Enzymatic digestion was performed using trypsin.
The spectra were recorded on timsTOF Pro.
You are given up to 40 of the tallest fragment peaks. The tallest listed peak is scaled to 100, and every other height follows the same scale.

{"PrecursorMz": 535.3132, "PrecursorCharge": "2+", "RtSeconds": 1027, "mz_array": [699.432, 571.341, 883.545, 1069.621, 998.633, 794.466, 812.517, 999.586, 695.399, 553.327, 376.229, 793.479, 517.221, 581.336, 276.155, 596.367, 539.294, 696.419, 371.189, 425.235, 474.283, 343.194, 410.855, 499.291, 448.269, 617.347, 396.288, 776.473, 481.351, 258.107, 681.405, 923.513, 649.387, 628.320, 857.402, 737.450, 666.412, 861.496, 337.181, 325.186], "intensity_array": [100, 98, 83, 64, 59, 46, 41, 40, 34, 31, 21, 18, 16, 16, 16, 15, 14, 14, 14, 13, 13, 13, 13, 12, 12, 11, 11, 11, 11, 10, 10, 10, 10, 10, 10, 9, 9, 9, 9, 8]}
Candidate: ADALKPVVEK (confidence 99%)
Elemental formula: C48H84N12O15; Precursor mass error: -5.7 ppm; Cleavages seen: 8 of 9; Measured neutral mass: 1068.612 Da; Residues whose order the peaks leave open: A1-D2
Peak annotations: 699.432: y_6+, 571.341: y_5+, 883.545: y_8+, 1069.621: prec+, 794.466: b_8+, 812.517: y_7+, 695.399: b_7+, 553.327: y_5-H2O+, 276.155: y_2+, 371.189: b_4+, 425.235: int. PVVE, 474.283: y_4+, 343.194: a_4+, 499.291: b_5+, 776.473: b_8-H2O+, 258.107: b_3+, 923.513: b_9+